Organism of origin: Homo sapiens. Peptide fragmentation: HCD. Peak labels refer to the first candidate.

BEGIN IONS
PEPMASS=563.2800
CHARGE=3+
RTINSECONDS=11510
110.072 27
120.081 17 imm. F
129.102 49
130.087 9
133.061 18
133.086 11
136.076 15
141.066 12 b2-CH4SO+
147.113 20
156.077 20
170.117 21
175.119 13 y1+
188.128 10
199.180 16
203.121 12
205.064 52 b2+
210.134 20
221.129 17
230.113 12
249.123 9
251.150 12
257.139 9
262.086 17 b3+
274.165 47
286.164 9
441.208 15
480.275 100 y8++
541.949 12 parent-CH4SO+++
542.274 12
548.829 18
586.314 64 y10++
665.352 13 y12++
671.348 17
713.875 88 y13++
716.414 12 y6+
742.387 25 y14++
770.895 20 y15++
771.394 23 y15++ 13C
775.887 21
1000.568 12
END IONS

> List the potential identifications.
M[Oxidation]GGPGTPDSRPPFLSR
Est. probability: 99%

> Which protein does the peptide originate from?
Serine/threonine-protein kinase N1 (PKN1, Q16512), residues 348 to 363.

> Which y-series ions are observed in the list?
y1, y6, y8, y10, y12, y13, y14 and y15.

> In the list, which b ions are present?
b2 and b3.

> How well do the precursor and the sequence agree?
The calculated m/z equals 563.2789; accordingly, the error equals +2.0 ppm.